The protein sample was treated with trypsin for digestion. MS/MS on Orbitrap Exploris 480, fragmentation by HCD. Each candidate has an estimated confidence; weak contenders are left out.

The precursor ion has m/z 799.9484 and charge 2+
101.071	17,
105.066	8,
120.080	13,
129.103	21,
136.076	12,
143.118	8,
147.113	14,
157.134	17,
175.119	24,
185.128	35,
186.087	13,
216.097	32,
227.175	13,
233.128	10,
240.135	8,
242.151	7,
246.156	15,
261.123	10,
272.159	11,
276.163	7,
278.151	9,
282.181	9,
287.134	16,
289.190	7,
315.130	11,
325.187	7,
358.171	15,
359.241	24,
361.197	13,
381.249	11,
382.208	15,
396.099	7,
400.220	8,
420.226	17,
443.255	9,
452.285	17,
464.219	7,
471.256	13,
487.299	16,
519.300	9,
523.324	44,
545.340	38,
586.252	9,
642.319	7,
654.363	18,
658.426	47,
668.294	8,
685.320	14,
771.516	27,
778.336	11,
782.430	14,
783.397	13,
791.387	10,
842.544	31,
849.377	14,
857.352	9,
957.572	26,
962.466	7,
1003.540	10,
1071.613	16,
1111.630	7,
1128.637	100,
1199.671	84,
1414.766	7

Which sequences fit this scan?
#1 LASQAGNDAIISVIAR (prob. 99%)

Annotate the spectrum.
{"y1": 175.12, "y2": 246.16, "y3": 359.24, "y5": 545.34, "y6": 658.43, "y8": 842.54, "y9": 957.57, "y10": 1071.61, "y11": 1128.64, "y12": 1199.67, "y14": 1414.77, "b2": 185.13, "b3": 272.16, "b4": 400.22, "b5": 471.26, "b7": 642.32, "b4-H2O": 382.21, "a2": 157.13, "SQ internal": 216.10, "II internal": 227.18, "ASQ internal": 287.13, "ASQA internal": 358.17, "immonium Q": 101.07}

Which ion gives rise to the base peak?
m/z 1128.637 is assigned as y11, that is, the last 11 residues (GNDAIISVIAR), charge 1+.